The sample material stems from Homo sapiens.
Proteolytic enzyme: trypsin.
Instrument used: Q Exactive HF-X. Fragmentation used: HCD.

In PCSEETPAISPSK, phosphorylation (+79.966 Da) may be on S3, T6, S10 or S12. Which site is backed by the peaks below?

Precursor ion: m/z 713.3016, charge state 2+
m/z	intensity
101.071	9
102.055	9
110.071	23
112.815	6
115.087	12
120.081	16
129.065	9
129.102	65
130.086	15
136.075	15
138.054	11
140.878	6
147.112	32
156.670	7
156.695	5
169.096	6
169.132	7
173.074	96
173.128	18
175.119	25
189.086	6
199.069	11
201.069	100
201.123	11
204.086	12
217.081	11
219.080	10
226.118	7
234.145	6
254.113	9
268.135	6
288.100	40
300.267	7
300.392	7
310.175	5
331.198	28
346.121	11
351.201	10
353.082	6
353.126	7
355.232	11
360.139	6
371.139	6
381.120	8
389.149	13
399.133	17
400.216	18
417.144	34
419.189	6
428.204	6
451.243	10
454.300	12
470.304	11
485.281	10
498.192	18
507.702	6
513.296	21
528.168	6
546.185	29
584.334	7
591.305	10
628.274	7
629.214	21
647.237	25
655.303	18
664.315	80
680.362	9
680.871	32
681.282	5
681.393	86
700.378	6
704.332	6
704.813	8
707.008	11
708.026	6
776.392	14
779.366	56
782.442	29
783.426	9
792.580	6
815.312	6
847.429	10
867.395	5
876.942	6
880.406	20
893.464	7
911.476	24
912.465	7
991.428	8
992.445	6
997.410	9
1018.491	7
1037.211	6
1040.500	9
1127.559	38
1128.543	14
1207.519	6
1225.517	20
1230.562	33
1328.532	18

The evidence from y2 at 234.145 and y3 at 331.198 fits S10 and not S12. Placement on S10 fits y4 at 498.192, b6 at 647.237 and y7 at 779.366; placement on T6 does not. The ion evidence from b3 at 288.100, b4 at 417.144 and y7 at 779.366 matches a modified S10 and not a modification on S3. PCSEETPAIS(ph)PSK, with S10 as the site.

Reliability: confident, 98%
Annotation: imm E = 102.055, y1-H2O = 129.102, y1-NH3 = 130.086, y1 = 147.112, int(PA) = 169.096, a2 = 173.074, int(SE-CO) = 189.086, int(SE-H2O) = 199.069, b2 = 201.069, int(SE) = 217.081, y2 = 234.145, b3 = 288.100, y3 = 331.198, int(SEE) = 346.121, int(EET) = 360.139, a4 = 389.149, b4-H2O = 399.133, y4-H3PO4 = 400.216, b4 = 417.144, y4 = 498.192, y5-H3PO4 = 513.296, b5-H2O = 528.168, b5 = 546.185, y6-H3PO4 = 584.334, b6-H2O = 629.214, b6 = 647.237, precursor-H3PO4^2+ = 664.315, y7-H3PO4 = 681.393, y7 = 779.366, y8-H3PO4 = 782.442, b8 = 815.312, y8 = 880.406, y9-H3PO4 = 911.476, y9-NH3 = 992.445, b10-H3PO4 = 997.410, y11-H3PO4 = 1127.559, y11-H2O = 1207.519, y11 = 1225.517, y12-H3PO4 = 1230.562, y12 = 1328.532